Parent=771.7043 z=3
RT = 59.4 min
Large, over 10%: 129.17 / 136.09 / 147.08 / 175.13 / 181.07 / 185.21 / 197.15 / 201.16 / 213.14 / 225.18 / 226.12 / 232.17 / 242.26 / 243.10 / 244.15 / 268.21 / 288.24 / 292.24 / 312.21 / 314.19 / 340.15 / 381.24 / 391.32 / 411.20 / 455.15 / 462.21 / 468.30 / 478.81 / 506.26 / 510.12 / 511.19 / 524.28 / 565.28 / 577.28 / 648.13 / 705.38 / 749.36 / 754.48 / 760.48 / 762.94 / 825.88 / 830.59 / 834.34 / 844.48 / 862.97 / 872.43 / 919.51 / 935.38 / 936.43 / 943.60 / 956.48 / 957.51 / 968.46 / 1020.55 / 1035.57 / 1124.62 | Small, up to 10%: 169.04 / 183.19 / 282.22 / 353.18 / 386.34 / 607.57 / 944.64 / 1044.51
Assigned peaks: 175.13 y1 +R, 232.17 y2 +G, 181.07 y3²⁺ +E, 462.21 y4 +T, 577.28 y5 +D, 705.38 y6 +K, 834.34 y7 +E, 935.38 y8 +T, 468.30 y8²⁺, 862.97 y15²⁺, 243.10 b2 +NQ, 314.19 b3 +A, 381.24 b7²⁺, 872.43 b8-H2O, 936.43 y8+i
Proposed sequence: NQAFKN[Deamidated]GEFIEVTEKDTEGR
Match confidence: 60%
Observed mass: 2312.091 Da

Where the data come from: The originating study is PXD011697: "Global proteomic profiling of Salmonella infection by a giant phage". Species of origin: Salmonella phage SPN3US. Recorded for this sample: material: cells; medium: M9CA medium with glucose. Proteins were cut into peptides with trypsin. Source instrument: Orbitrap Fusion Lumos. The fragment scans are low resolution (about ±0.5 m/z).